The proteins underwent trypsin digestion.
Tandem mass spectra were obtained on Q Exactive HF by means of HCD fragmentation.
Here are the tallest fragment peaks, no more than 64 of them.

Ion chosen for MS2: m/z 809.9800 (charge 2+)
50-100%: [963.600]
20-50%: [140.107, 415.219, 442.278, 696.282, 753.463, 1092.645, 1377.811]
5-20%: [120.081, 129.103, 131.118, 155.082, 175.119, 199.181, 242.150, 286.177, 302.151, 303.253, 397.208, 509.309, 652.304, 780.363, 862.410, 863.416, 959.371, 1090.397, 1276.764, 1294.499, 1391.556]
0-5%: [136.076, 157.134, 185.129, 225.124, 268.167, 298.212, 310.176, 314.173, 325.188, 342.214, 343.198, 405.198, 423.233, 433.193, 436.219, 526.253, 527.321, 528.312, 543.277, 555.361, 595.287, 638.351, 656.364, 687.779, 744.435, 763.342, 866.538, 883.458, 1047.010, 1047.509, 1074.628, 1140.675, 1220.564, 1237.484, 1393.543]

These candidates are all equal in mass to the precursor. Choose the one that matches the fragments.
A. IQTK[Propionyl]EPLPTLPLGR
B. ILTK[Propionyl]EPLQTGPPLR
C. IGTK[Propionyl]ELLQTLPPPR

IQTK[Propionyl]EPLPTLPLGR, option A. For the b and y ions, the match counts are 12 for A, 1 for B and 1 for C.

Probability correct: 90%
Fragment matches: y1 (175.119) | b2-NH3 (225.124) | b2 (242.150) | internal-PLG (268.167) | internal-TK[Propionyl] (286.177) | internal-K[Propionyl]E (314.173) | b3-H2O (325.188) | b3 (343.198) | internal-TK[Propionyl]E-H2O (397.208) | internal-TK[Propionyl]E (415.219) | y4 (442.278) | b4-H2O (509.309) | b4 (527.321) | internal-QTK[Propionyl]E (543.277) | y5 (555.361) | b5-H2O (638.351) | b5 (656.364) | y13-H2O²⁺ (744.435) | y7 (753.463) | y9 (963.600) | y10-H2O (1074.628) | y10 (1092.645) | y11 (1276.764) | y12 (1377.811)